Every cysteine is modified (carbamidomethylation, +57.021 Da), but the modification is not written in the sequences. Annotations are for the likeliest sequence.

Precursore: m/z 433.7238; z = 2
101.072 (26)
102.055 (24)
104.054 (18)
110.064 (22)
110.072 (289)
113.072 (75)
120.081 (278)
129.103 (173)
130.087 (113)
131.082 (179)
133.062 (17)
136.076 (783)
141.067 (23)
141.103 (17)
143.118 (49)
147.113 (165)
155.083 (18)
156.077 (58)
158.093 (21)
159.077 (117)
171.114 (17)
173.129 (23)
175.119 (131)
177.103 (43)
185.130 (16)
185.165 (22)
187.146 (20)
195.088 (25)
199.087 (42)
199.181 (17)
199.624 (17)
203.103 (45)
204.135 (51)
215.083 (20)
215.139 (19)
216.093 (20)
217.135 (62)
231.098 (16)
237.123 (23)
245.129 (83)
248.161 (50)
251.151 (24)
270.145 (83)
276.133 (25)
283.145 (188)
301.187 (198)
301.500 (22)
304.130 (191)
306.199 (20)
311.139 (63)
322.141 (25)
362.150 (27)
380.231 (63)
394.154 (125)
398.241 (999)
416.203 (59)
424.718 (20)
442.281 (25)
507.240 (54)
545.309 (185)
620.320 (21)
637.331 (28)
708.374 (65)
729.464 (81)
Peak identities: 147.113 = y1 | 204.135 = y2 | 301.187 = y3 | 398.241 = y4 | 199.624 = y4^2 | 545.309 = y5 | 708.374 = y6 | 159.077 = b2 | 322.141 = b3 | 129.103 = y1-H2O | 130.087 = y1-NH3 | 380.231 = y4-H2O | 141.067 = b2-H2O | 304.130 = b3-H2O | 131.082 = a2 | 424.718 = parent-H2O^2 | 155.083 = int. PG | 217.135 = int. FP-CO | 245.129 = int. FP | 283.145 = int. YF-CO | 311.139 = int. YF | 120.081 = F immonium | 136.076 = Y immonium
ID: GTYFPPGK
Confidence: 0.99
Error: -0.4 ppm | Bond coverage: 6 of 7 | Precursor neutral mass: 865.433 Da

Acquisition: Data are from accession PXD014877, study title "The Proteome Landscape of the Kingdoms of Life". Peptides were produced with trypsin as the protease. Instrument and fragmentation method: Q Exactive, HCD.